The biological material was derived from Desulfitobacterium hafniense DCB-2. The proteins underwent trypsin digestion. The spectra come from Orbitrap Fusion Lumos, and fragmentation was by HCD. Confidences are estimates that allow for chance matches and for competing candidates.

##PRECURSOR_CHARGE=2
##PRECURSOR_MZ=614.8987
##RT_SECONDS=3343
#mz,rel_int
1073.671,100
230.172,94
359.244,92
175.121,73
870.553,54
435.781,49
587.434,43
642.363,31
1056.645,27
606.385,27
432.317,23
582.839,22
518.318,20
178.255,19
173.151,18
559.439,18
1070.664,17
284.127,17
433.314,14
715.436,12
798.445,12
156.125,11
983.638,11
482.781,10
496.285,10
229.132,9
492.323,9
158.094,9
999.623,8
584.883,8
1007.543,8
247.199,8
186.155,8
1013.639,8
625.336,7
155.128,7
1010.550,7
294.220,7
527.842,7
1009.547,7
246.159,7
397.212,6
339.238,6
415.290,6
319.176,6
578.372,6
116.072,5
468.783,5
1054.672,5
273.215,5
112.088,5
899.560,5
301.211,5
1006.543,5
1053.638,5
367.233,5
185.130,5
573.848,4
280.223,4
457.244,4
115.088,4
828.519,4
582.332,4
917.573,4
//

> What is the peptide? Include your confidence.
- [TMT6plex]-K[TMT6plex]PADLAR 85%

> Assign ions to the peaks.
mz,ion
230.172,intact tag
359.244,y3+
175.121,y1+
870.553,b4+
435.781,b4++
587.434,b1+
642.363,y6+
606.385,precursor-NH3++
559.439,a1+
284.127,int. PAD
983.638,b5+
229.132,y2-NH3+
492.323,b5++
158.094,y1-NH3+
625.336,y6-NH3+
527.842,b6++
246.159,y2+
397.212,int. PADL
1054.672,b6+
112.088,R-NH3 immonium
185.130,int. LA
457.244,y4-NH3+

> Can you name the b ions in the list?
b1, b4, b5 and b6.

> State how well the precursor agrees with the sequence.
From the calculated m/z, 614.8925, an error of +10.0 ppm follows.